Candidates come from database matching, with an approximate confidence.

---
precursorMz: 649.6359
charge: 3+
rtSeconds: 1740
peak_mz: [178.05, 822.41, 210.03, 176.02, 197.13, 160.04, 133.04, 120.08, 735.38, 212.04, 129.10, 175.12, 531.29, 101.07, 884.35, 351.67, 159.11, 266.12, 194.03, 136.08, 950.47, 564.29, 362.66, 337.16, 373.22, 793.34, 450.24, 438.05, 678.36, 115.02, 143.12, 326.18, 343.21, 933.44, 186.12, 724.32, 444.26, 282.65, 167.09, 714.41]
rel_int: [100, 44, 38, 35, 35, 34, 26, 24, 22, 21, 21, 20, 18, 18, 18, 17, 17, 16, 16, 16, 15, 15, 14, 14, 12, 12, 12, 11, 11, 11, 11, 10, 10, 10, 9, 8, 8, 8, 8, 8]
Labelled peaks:
- a(1), 101.07
- imm. F, 120.08
- imm. C(cam), 133.04
- y(1), 175.12
- b(2), 266.12
- b(5)++, 282.65
- y(3)-NH3, 326.18
- b(3), 337.16
- y(3), 343.21
- b(6)++, 362.66
- y(4), 444.26
- b(4), 450.24
- y(5), 531.29
- b(5), 564.29
- y(6), 678.36
- b(6), 724.32
- y(7), 735.38
- y(8), 822.41
- b(7), 884.35
- y(9)-NH3, 933.44
- y(9), 950.47
Match: (cam)-AHAINC(cam)C(cam)LQSGFSTPAR
Confidence: 0.50
Not ruled out: AH(cam)AINC(cam)C(cam)LQSGFSTPAR 0.20
The peaks do not settle the modification site.
Neutral mass: 1945.886 Da

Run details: Species sampled: Macrostomum lignano. The sample: strain: DV1; material: adhesive footprints. Digestion enzyme: trypsin. The instrument was Q Exactive, and the fragmentation method was HCD.